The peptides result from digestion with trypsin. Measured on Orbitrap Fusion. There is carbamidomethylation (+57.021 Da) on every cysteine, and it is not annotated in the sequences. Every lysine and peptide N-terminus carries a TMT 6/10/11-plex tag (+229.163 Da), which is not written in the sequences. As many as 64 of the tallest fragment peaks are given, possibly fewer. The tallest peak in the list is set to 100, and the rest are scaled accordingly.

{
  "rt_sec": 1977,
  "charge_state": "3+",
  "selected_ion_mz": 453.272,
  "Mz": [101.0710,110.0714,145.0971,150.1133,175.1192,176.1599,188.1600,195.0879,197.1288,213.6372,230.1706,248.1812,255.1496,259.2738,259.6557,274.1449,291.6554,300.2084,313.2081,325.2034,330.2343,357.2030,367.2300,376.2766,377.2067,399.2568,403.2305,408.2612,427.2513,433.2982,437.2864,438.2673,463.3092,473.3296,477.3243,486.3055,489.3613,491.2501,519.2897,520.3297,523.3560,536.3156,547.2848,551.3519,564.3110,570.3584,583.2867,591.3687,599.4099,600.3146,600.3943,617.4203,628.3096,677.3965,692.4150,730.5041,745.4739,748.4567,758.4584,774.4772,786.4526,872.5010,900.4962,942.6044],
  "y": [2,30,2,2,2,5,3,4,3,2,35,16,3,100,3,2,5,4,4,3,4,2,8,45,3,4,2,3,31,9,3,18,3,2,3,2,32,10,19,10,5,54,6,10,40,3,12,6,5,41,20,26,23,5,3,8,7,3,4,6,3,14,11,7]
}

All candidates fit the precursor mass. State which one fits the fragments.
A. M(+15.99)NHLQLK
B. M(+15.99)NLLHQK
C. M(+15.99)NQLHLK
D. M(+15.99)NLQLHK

It's A: M(+15.99)NHLQLK.

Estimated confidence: high, 99%
Peaks accounted for: 376.2766 y1 | 600.3146 a3 | 564.3110 b3-CH4SO | 230.1706 tag ion | 489.3613 y2 | 427.2513 b2-CH4SO | 110.0714 imm. H | 617.4203 y3 | 628.3096 b3 | 600.3943 y3-NH3 | 491.2501 b2 | 730.5041 y4 | 677.3965 b4-CH4SO | 599.4099 y3-H2O | 377.2067 b1 | 101.0710 imm. Q